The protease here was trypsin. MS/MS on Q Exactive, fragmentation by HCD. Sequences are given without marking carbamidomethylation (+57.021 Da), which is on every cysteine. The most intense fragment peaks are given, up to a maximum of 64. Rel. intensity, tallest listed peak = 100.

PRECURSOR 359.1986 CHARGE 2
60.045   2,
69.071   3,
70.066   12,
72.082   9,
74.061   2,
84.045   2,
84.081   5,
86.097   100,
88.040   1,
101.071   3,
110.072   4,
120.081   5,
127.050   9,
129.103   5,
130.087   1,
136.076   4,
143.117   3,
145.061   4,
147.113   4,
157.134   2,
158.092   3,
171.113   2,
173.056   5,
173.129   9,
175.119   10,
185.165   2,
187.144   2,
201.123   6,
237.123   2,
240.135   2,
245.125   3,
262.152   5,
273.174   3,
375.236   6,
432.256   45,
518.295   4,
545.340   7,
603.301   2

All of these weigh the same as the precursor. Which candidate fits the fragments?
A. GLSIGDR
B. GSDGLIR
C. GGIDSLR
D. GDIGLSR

D = GDIGLSR. b and y ions matched to peaks: 2 for A, 2 for B, 2 for C and 7 for D.

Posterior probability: 98%
Assignments: 175.119 -> y1+, 262.152 -> y2+, 375.236 -> y3+, 432.256 -> y4+, 545.340 -> y5+, 273.174 -> y5++, 173.056 -> b2+, 158.092 -> y1-NH3+, 245.125 -> y2-NH3+, 145.061 -> a2+, 143.117 -> int. IG-CO, 171.113 -> int. IG, 173.129 -> int. LS-CO, 201.123 -> int. LS, 60.045 -> imm S, 86.097 -> imm L/I, 88.040 -> imm D